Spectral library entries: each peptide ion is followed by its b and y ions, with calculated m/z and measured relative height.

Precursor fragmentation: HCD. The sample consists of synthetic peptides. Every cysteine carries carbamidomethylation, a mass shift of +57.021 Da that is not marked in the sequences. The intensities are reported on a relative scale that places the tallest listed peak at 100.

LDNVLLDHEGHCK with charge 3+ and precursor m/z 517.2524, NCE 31
Mz 147.113 y 39.4 annotation y1
Mz 229.118 y 80.1 annotation b2
Mz 307.143 y 48.1 annotation y2
Mz 343.161 y 42.7 annotation b3
Mz 384.166 y 26.5 annotation y6^2+
Mz 441.680 y 20.9 annotation y7^2+
Mz 442.230 y 33.5 annotation b4
Mz 444.202 y 18.8 annotation y3
Mz 498.222 y 46.2 annotation y8^2+
Mz 501.224 y 35.1 annotation y4
Mz 554.764 y 100.0 annotation y9^2+
Mz 604.298 y 25.7 annotation y10^2+
Mz 630.266 y 20.6 annotation y5
Mz 661.320 y 78.1 annotation y11^2+
Mz 668.398 y 1.0 annotation b6
Mz 718.833 y 93.0 annotation y12^2+
Mz 767.325 y 36.7 annotation y6
Mz 882.352 y 56.2 annotation y7
Mz 920.484 y 0.8 annotation b8
Mz 995.436 y 58.1 annotation y8
Mz 1108.520 y 41.4 annotation y9
Mz 1207.589 y 2.6 annotation y10

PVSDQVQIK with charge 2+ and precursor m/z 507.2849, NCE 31
Mz 147.113 y 16.1 annotation y1
Mz 197.128 y 36.8 annotation b2
Mz 244.166 y 1.1 annotation y4^2+
Mz 260.197 y 8.1 annotation y2
Mz 284.160 y 5.8 annotation b3
Mz 365.708 y 0.8 annotation y6^2+
Mz 388.255 y 7.4 annotation y3
Mz 399.187 y 6.0 annotation b4
Mz 458.759 y 0.1 annotation y8^2+
Mz 487.324 y 6.1 annotation y4
Mz 527.246 y 4.2 annotation b5
Mz 615.382 y 6.7 annotation y5
Mz 626.314 y 5.3 annotation b6
Mz 730.409 y 9.2 annotation y6
Mz 754.373 y 5.0 annotation b7
Mz 817.441 y 100.0 annotation y7
Mz 867.457 y 3.8 annotation b8
Mz 916.510 y 27.8 annotation y8

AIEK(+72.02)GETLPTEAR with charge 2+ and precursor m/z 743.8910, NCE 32
Mz 175.119 y 64.6 annotation y1
Mz 185.128 y 21.9 annotation b2
Mz 246.156 y 13.2 annotation y2
Mz 314.171 y 31.3 annotation b3
Mz 375.199 y 3.6 annotation y3
Mz 514.287 y 1.1 annotation b4
Mz 571.309 y 6.4 annotation b5
Mz 573.299 y 85.3 annotation y5
Mz 686.383 y 31.0 annotation y6
Mz 708.372 y 6.4 annotation y12^2+
Mz 787.431 y 33.2 annotation y7
Mz 801.399 y 9.4 annotation b7
Mz 914.483 y 3.6 annotation b8
Mz 916.473 y 45.2 annotation y8
Mz 973.495 y 100.0 annotation y9
Mz 1173.611 y 24.7 annotation y10
Mz 1302.654 y 19.4 annotation y11

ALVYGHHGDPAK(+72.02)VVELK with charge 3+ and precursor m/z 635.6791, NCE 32
Mz 147.113 y 100.0 annotation y1
Mz 185.128 y 97.4 annotation b2
Mz 260.197 y 41.7 annotation y2
Mz 284.197 y 15.8 annotation b3
Mz 294.192 y 0.9 annotation y5^2+
Mz 389.239 y 17.0 annotation y3
Mz 389.703 y 0.5 annotation b7^2+
Mz 394.250 y 1.5 annotation y6^2+
Mz 475.728 y 4.0 annotation b9^2+
Mz 488.308 y 20.7 annotation y4
Mz 504.282 y 0.5 annotation b5
Mz 535.808 y 0.5 annotation y9^2+
Mz 559.773 y 3.8 annotation b11^2+
Mz 587.376 y 11.7 annotation y5
Mz 632.848 y 12.6 annotation y11^2+
Mz 641.341 y 0.9 annotation b6
Mz 659.831 y 10.0 annotation b12^2+
Mz 701.378 y 4.3 annotation y12^2+
Mz 709.365 y 0.6 annotation b13^2+
Mz 729.889 y 9.9 annotation y13^2+
Mz 787.492 y 10.4 annotation y6
Mz 811.420 y 46.1 annotation y14^2+
Mz 823.420 y 2.8 annotation b15^2+
Mz 858.529 y 3.0 annotation y7
Mz 860.954 y 44.8 annotation y15^2+
Mz 917.497 y 8.9 annotation y16^2+
Mz 950.448 y 2.4 annotation b9
Mz 955.582 y 19.1 annotation y8
Mz 1070.609 y 1.0 annotation y9
Mz 1118.538 y 2.2 annotation b11
Mz 1127.631 y 13.3 annotation y10
Mz 1264.690 y 4.9 annotation y11
Mz 1318.654 y 0.8 annotation b12
Mz 1458.770 y 1.0 annotation y13

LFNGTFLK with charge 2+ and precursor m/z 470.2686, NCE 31
Mz 147.113 y 12.8 annotation y1
Mz 260.197 y 10.6 annotation y2
Mz 261.160 y 19.2 annotation b2
Mz 283.171 y 1.9 annotation y5^2+
Mz 340.192 y 1.1 annotation y6^2+
Mz 407.265 y 13.2 annotation y3
Mz 413.727 y 1.0 annotation y7^2+
Mz 508.313 y 2.7 annotation y4
Mz 533.272 y 3.5 annotation b5
Mz 565.334 y 20.7 annotation y5
Mz 679.377 y 100.0 annotation y6
Mz 826.446 y 45.8 annotation y7

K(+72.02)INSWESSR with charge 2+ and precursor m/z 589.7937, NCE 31
Mz 175.119 y 23.0 annotation y1
Mz 314.207 y 18.0 annotation b2
Mz 332.656 y 0.2 annotation y5^2+
Mz 349.183 y 8.9 annotation y3
Mz 376.172 y 0.6 annotation y6^2+
Mz 428.250 y 8.3 annotation b3
Mz 433.194 y 0.1 annotation y7^2+
Mz 478.226 y 13.8 annotation y4
Mz 489.736 y 0.2 annotation y8^2+
Mz 664.305 y 11.2 annotation y5
Mz 701.362 y 0.2 annotation b5
Mz 751.337 y 27.1 annotation y6
Mz 830.404 y 1.1 annotation b6
Mz 865.380 y 100.0 annotation y7
Mz 978.464 y 16.6 annotation y8

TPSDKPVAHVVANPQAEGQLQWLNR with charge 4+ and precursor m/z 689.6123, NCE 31
Mz 175.119 y 56.4 annotation y1
Mz 199.108 y 18.4 annotation b2
Mz 265.134 y 0.9 annotation b5^2+
Mz 286.140 y 2.5 annotation b3
Mz 289.162 y 22.6 annotation y2
Mz 363.195 y 2.1 annotation b7^2+
Mz 402.246 y 11.2 annotation y3
Mz 471.921 y 19.7 annotation b14^3+
Mz 479.267 y 7.7 annotation y7^2+
Mz 538.286 y 6.6 annotation b16^3+
Mz 566.311 y 13.9 annotation b11^2+
Mz 572.299 y 2.4 annotation y9^2+
Mz 588.325 y 55.4 annotation y4
Mz 600.308 y 8.3 annotation b18^3+
Mz 601.830 y 10.3 annotation b12^2+
Mz 607.817 y 17.5 annotation y10^2+
Mz 626.314 y 6.3 annotation b6
Mz 658.852 y 100.0 annotation b13^2+
Mz 707.378 y 3.3 annotation b14^2+
Mz 716.384 y 31.5 annotation y5
Mz 723.375 y 12.5 annotation b21^3+
Mz 725.383 y 1.8 annotation b7
Mz 771.407 y 5.8 annotation b15^2+
Mz 806.926 y 5.3 annotation b16^2+
Mz 829.468 y 8.6 annotation y6
Mz 885.465 y 9.3 annotation y24^3+
Mz 933.479 y 19.5 annotation b9
Mz 957.526 y 10.3 annotation y7
Mz 963.987 y 7.5 annotation b19^2+
Mz 1014.548 y 25.3 annotation y8
Mz 1032.547 y 1.2 annotation b10
Mz 1143.591 y 3.0 annotation y9
Mz 1177.598 y 5.9 annotation b22^2+
Mz 1214.628 y 48.2 annotation y10
Mz 1316.696 y 8.9 annotation b13

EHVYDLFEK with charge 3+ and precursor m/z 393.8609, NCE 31
Mz 134.058 y 0.4 annotation b2^2+
Mz 147.113 y 64.7 annotation y1
Mz 212.116 y 11.0 annotation y3^2+
Mz 267.109 y 46.1 annotation b2
Mz 268.658 y 5.6 annotation y4^2+
Mz 276.155 y 31.8 annotation y2
Mz 322.637 y 2.2 annotation b5^2+
Mz 366.177 y 47.9 annotation b3
Mz 379.179 y 0.6 annotation b6^2+
Mz 407.703 y 1.5 annotation y6^2+
Mz 423.224 y 100.0 annotation y3
Mz 529.241 y 6.5 annotation b4
Mz 536.308 y 18.1 annotation y4
Mz 644.267 y 54.0 annotation b5
Mz 651.335 y 7.1 annotation y5
Mz 757.352 y 6.3 annotation b6
Mz 814.398 y 0.7 annotation y6
Mz 904.420 y 0.6 annotation b7

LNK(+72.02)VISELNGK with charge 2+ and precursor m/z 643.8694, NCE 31
Mz 147.113 y 42.2 annotation y1
Mz 204.134 y 45.4 annotation y2
Mz 228.134 y 57.0 annotation b2
Mz 318.177 y 36.0 annotation y3
Mz 428.250 y 100.0 annotation b3
Mz 431.261 y 14.0 annotation y4
Mz 527.319 y 17.3 annotation b4
Mz 530.306 y 16.2 annotation y9^2+
Mz 560.304 y 10.4 annotation y5
Mz 587.327 y 4.6 annotation y10^2+
Mz 640.403 y 3.4 annotation b5
Mz 647.336 y 70.3 annotation y6
Mz 760.420 y 87.4 annotation y7
Mz 856.477 y 21.9 annotation b7
Mz 859.488 y 77.7 annotation y8
Mz 1059.604 y 39.9 annotation y9
Mz 1173.647 y 2.0 annotation y10

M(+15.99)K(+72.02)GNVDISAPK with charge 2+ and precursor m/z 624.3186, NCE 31
Mz 147.113 y 93.8 annotation y1
Mz 244.166 y 100.0 annotation y2
Mz 315.203 y 40.4 annotation y3
Mz 348.159 y 51.0 annotation b2
Mz 402.235 y 26.1 annotation y4
Mz 405.180 y 6.9 annotation b3
Mz 422.232 y 0.3 annotation y8^2+
Mz 423.705 y 0.6 annotation b7^2+
Mz 515.319 y 19.7 annotation y5
Mz 519.223 y 11.3 annotation b4
Mz 550.801 y 0.9 annotation y10^2+
Mz 618.292 y 19.2 annotation b5
Mz 630.346 y 35.5 annotation y6
Mz 729.414 y 15.7 annotation y7
Mz 733.319 y 13.0 annotation b6
Mz 843.457 y 19.0 annotation y8
Mz 846.403 y 3.8 annotation b7
Mz 900.479 y 84.2 annotation y9
Mz 1100.595 y 7.5 annotation y10

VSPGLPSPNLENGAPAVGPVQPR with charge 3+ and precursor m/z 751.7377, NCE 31
Mz 175.119 y 9.0 annotation y1
Mz 187.108 y 22.6 annotation b2
Mz 272.172 y 13.8 annotation y2
Mz 284.160 y 4.0 annotation b3
Mz 298.679 y 3.4 annotation y5^2+
Mz 327.190 y 18.0 annotation y6^2+
Mz 341.182 y 4.8 annotation b4
Mz 376.724 y 1.7 annotation y7^2+
Mz 400.230 y 7.5 annotation y3
Mz 454.266 y 22.8 annotation b5
Mz 460.769 y 23.3 annotation y9^2+
Mz 496.288 y 2.1 annotation y10^2+
Mz 499.299 y 2.4 annotation y4
Mz 551.319 y 0.8 annotation b6
Mz 596.352 y 29.4 annotation y5
Mz 638.351 y 0.9 annotation b7
Mz 646.341 y 0.6 annotation y13^2+
Mz 653.373 y 63.1 annotation y6
Mz 808.431 y 4.0 annotation y16^2+
Mz 823.478 y 13.2 annotation y8
Mz 849.446 y 5.2 annotation b9
Mz 900.474 y 0.6 annotation y18^2+
Mz 920.531 y 100.0 annotation y9
Mz 957.016 y 2.6 annotation y19^2+
Mz 962.531 y 4.0 annotation b10
Mz 985.526 y 14.5 annotation y20^2+
Mz 991.568 y 4.5 annotation y10
Mz 1048.590 y 3.4 annotation y11
Mz 1162.633 y 3.5 annotation y12
Mz 1262.638 y 3.2 annotation b13
Mz 1291.675 y 7.1 annotation y13
Mz 1333.675 y 2.2 annotation b14